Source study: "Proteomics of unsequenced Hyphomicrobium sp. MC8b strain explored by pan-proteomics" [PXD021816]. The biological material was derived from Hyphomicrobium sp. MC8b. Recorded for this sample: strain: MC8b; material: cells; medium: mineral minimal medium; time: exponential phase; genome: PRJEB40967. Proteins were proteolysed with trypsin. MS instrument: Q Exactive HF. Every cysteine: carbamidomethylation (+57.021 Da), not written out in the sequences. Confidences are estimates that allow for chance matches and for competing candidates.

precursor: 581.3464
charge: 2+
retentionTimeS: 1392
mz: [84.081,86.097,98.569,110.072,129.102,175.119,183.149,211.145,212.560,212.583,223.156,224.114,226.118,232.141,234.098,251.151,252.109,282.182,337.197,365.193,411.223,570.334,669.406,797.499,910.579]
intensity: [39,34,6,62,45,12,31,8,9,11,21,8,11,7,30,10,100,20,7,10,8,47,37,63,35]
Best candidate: GGHLKVPQIGR (confident)
Modified residues: none | Precursor error: +0.4 ppm | Intensity explained: 79% | Backbone bonds with an ion: 6 of 10 | Peptide ends: one end was not made by the enzyme | Residues whose order the peaks leave open: G1-H3, P7-I9
Peak identities: imm K-NH3 = 84.081, imm L/I = 86.097, imm H = 110.072, y1 = 175.119, internal-HL-CO = 223.156, a3 = 224.114, internal-PQ = 226.118, y2 = 232.141, b3-H2O = 234.098, internal-HL = 251.151, b3 = 252.109, a4 = 337.197, b4 = 365.193, y5 = 570.334, y6 = 669.406, y7 = 797.499, y8 = 910.579